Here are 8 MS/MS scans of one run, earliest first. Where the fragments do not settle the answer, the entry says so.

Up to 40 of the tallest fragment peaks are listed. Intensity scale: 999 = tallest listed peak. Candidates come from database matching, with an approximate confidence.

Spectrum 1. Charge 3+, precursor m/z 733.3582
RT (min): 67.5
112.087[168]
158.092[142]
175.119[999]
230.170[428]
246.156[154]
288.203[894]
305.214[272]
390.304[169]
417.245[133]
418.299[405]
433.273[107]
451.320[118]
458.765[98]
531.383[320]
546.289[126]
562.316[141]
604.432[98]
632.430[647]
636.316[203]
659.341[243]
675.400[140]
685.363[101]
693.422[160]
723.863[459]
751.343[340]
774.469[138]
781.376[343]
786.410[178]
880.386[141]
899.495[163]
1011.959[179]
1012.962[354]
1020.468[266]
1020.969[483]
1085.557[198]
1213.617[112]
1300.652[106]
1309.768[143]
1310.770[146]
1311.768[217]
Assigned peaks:
y1: 175.119
y2: 288.203
y3: 417.245
y4: 546.289
y7++: 458.765
y12++: 659.341
y13++: 723.863
y14++: 781.376
b3: 636.316
b4: 751.343
b5: 880.386
y1-NH3: 158.092
y5-NH3: 685.363
y6-NH3: 786.410
y7-NH3: 899.495
y9-NH3: 1085.557
y11-NH3: 1213.617
y12-NH3: 1300.652
imm(R-NH3): 112.087
tag ion: 305.214
Likeliest peptide: [+304.2071]-SEDDESGAGELTREELR selected as M+1
Match confidence: firm
Not ruled out: none
Modified residues: a TMTpro tag on the N-terminus
Chemical formula: C82[13C]7H146N24[15N]2O38
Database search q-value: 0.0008

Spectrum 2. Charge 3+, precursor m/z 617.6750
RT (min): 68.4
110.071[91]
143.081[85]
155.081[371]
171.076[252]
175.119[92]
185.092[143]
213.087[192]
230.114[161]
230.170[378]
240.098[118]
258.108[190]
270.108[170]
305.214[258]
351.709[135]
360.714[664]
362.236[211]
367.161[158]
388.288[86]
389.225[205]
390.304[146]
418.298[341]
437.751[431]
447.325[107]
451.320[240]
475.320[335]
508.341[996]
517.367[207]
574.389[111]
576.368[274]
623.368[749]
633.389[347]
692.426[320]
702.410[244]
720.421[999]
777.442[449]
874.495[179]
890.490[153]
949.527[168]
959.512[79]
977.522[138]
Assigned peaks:
y1: 451.320
y2: 508.341
y3: 623.368
y4++: 360.714
y5: 777.442
y5++: 389.225
y6: 874.495
y6++: 437.751
b1: 362.236
b2: 475.320
b3: 576.368
b4: 633.389
b5: 720.421
b7: 890.490
b8: 977.522
y4-H2O++: 351.709
b5-H2O: 702.410
b8-H2O: 959.512
a2: 447.325
a5: 692.426
a8: 949.527
internal P[+15.9949]G-CO: 143.081
internal PG: 155.081
internal P[+15.9949]G: 171.076
internal SP: 185.092
internal PD: 213.087
internal GSP[+15.9949]-H2O: 240.098
internal GSP[+15.9949]: 258.108
internal GPD: 270.108
internal PGPD: 367.161
tag ion: 305.214
Likeliest peptide: [+304.2071]-GLTGSP[+15.9949]GSPGPDGK[+304.2071]
Match confidence: fair
Not ruled out: none

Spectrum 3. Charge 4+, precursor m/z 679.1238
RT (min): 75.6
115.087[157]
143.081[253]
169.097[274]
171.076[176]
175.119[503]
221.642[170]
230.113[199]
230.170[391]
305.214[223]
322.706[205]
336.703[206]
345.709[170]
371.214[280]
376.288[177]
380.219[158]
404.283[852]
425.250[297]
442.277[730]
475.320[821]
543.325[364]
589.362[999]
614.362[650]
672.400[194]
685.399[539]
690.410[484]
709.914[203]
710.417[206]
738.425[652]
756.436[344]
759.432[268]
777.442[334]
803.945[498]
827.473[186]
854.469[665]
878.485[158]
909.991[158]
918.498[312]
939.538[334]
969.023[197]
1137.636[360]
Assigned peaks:
y1: 175.119
y4: 442.277
y4++: 221.642
y5: 543.325
y6: 614.362
y7: 685.399
y8: 756.436
y9: 827.473
y13: 1137.636
y15++: 709.914
y16++: 738.425
y17++: 803.945
y18++: 854.469
y19++: 918.498
y20++: 969.023
b1: 404.283
b2: 475.320
b3: 589.362
b4: 690.410
b5: 777.442
b6: 878.485
y4-NH3: 425.250
y19-NH3++: 909.991
b4-H2O: 672.400
b5-H2O: 759.432
a1: 376.288
internal AA-CO: 115.087
internal AA: 143.081
internal PA: 169.097
internal TQ: 230.113
tag ion: 305.214
y15++ M+1: 710.417
Likeliest peptide: [+304.2071]-VANTSTQTMGPR[+28.0313]PAAAAAAATPAVR
Match confidence: good
Not ruled out: none
Modified residues: a TMTpro tag on the N-terminus and dimethylation on R12
Chemical formula: C109[13C]7H198N34[15N]2O36S

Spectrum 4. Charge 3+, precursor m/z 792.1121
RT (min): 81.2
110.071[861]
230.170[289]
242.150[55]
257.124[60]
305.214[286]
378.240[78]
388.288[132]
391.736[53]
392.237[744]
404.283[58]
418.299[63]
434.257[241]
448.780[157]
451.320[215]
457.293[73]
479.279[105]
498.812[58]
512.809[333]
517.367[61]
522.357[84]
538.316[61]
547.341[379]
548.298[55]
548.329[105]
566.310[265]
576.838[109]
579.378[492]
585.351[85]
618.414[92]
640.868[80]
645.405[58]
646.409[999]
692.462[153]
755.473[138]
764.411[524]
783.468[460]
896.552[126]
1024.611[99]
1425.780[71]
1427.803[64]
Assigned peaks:
y1: 451.320
y2: 522.357
y3: 579.378
y4: 692.462
b1: 434.257
b2: 547.341
b3: 646.409
b4: 783.468
b4++: 392.237
b5: 896.552
b5++: 448.780
b6: 1024.611
b6++: 512.809
b7++: 548.329
b8++: 576.838
b9++: 640.868
a3: 618.414
a4: 755.473
internal IQ: 242.150
internal QAG: 257.124
imm(H): 110.071
tag ion: 305.214
Likeliest peptide: [+304.2071]-EIVHIQAGQCGNQIGAK[+304.2071]
Match confidence: tentative
Not ruled out: [+304.2071]-EIVHLQAGQCGNQIGAK[+304.2071], tentative
Leucine and isoleucine cannot be told apart here.

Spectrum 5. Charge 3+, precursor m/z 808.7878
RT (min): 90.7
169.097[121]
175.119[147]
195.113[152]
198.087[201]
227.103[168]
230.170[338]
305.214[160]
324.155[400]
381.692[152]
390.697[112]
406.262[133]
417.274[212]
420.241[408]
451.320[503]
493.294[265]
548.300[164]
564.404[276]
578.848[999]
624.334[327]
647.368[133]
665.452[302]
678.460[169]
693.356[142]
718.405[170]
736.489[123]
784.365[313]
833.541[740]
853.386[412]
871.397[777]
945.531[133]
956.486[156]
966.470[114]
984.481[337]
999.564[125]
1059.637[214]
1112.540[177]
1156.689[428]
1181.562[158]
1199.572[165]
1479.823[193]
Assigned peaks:
y1: 175.119
y3: 678.460
y10: 1479.823
b1: 420.241
b2: 548.300
b3: 647.368
b4: 718.405
b6: 945.531
tag ion: 305.214
Likeliest peptide: [+304.2071]-N[+0.9840]QVALNPQNTVFDAK[+304.2071]R
Match confidence: good
Not ruled out: none
Modified residues: a TMTpro tag on the N-terminus, deamidation on N1 and a TMTpro tag on K15
Chemical formula: C94[13C]14H176N26[15N]4O32
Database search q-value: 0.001

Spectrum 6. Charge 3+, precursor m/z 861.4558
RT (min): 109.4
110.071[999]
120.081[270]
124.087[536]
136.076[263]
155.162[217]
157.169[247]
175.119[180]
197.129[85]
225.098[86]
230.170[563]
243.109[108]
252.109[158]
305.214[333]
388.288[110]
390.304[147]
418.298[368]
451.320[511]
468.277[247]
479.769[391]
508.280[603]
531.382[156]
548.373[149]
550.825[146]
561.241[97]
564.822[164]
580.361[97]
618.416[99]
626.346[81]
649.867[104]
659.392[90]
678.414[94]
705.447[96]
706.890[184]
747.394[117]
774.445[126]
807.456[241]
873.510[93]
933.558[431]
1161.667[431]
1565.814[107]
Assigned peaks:
y1: 451.320
b4: 774.445
b5: 873.510
imm(F): 120.081
tag ion: 305.214
Likeliest peptide: [+304.2071]-QNVQVFEFQLTSEEM[+15.9949]K[+304.2071] selected as M+1
Match confidence: tentative
Not ruled out: [+304.2071]-EAFETGGLEAALSWVRSGLER, speculative
More than one peptide fits the precursor and some of the fragments.

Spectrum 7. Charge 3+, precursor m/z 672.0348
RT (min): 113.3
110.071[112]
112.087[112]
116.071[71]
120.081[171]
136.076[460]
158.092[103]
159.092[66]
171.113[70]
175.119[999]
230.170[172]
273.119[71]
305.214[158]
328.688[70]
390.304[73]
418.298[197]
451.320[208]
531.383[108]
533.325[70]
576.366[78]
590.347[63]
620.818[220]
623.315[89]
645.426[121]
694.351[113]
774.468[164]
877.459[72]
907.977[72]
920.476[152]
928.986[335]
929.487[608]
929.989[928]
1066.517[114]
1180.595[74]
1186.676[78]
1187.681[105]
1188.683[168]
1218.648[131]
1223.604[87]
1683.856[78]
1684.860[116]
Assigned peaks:
y1: 175.119
y5: 623.315
y6: 694.351
y12: 1218.648
b1: 418.298
b2: 531.383
b3: 645.426
y1-NH3: 158.092
y2-NH3: 273.119
a1: 390.304
imm(R-NH3): 112.087
imm(Y): 136.076
tag ion: 305.214
Likeliest peptide: [+304.2071]-IINEPTAAAIAYGLDR with a sodium ion in place of a proton (+21.982 Da); the site is not settled
Match confidence: tentative
Not ruled out: none

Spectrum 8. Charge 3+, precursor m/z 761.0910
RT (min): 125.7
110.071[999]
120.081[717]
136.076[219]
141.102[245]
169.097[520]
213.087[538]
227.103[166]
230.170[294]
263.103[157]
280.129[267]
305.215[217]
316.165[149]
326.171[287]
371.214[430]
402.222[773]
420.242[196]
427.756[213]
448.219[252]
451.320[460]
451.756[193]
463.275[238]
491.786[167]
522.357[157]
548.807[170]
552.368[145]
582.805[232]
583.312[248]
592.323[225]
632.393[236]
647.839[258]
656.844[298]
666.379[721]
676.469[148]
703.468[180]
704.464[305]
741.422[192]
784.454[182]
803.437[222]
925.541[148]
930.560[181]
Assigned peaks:
y2: 280.129
y4: 448.219
b4: 741.422
b4++: 371.214
b5++: 427.756
b6: 925.541
b6++: 463.275
b7++: 491.786
b8++: 548.807
b9++: 592.323
b10++: 656.844
y2-NH3: 263.103
b9-H2O++: 583.312
b10-H2O++: 647.839
internal PA-CO: 141.102
internal PA: 169.097
internal PAF: 316.165
imm(H): 110.071
imm(F): 120.081
tag ion: 305.215
Likeliest peptide: [+304.2071]-HIADLAGNSEVILPVPAFN
Match confidence: firm
Not ruled out: none
Modified residues: a TMTpro tag on the N-terminus
Chemical formula: C98[13C]7H166N24[15N]2O30
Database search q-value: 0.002

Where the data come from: In terms of species, the sample is from Homo sapiens. Enzymatic digestion was performed using trypsin. MS/MS on Orbitrap Exploris 480, fragmentation by HCD.